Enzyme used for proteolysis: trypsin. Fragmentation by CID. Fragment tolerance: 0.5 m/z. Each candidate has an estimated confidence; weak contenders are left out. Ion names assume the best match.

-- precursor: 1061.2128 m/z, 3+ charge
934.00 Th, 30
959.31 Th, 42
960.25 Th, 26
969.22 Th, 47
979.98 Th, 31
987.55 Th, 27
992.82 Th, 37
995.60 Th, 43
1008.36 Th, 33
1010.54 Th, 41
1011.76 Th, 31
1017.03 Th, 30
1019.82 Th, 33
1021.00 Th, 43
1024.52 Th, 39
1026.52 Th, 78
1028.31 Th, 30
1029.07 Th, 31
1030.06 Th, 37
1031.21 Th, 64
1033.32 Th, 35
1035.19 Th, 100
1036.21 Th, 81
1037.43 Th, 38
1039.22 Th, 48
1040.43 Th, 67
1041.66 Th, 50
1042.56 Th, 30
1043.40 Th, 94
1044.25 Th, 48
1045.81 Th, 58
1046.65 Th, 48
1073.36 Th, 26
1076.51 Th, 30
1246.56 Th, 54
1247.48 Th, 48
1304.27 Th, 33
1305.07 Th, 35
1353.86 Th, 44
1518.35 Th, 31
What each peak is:
m/z 1073.36: y9+
m/z 969.22: b16++
m/z 1019.82: b17++
m/z 1353.86: b23++
m/z 1518.35: b26++
Match: [Carbamidomethyl]-IQLLEEELDRAQEQLATALQNLEEAEK
Reliability: 0.30